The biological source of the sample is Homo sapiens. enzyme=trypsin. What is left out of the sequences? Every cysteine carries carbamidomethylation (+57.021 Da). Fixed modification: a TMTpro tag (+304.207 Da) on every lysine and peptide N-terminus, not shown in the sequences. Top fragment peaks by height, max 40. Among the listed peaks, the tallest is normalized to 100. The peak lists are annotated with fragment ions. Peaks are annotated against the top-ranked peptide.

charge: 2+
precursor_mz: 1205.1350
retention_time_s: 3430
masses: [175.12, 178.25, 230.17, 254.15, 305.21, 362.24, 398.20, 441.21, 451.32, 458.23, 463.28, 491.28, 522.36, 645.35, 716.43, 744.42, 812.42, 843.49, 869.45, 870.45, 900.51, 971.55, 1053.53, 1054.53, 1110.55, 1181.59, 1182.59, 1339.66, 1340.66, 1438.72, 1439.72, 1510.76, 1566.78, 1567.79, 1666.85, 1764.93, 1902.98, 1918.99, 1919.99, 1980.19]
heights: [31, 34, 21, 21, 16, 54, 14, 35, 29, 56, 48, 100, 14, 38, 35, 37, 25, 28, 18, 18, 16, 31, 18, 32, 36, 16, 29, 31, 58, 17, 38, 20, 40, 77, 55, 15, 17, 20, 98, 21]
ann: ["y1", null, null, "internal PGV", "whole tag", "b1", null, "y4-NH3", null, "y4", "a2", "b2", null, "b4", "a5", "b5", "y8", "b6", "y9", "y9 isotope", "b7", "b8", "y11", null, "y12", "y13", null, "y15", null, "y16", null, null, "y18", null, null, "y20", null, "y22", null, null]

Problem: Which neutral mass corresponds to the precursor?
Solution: The expression (m/z − 1.00728) × 2 evaluates to 2408.255 Da.

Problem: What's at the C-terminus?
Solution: R, that is, arginine.

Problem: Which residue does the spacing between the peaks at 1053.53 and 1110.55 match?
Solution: For a gap of 57.02, the match is glycine (G), with residue mass 57.02.

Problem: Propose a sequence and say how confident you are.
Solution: GEPGVVGAVGTAGPSGPSGLPGER (very high, 99%)

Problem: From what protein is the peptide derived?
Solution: Collagen alpha-2(I) chain (COL1A2, P08123), residues 622 to 645.

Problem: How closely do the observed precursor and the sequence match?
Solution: Referenced to the computed m/z of 1205.1383, the error is -2.7 ppm.

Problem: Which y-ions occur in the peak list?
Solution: y1, y4, y8, y9, y11, y12, y13, y15, y16, y18, y20 and y22.

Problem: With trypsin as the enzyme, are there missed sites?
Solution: Missed sites: 0.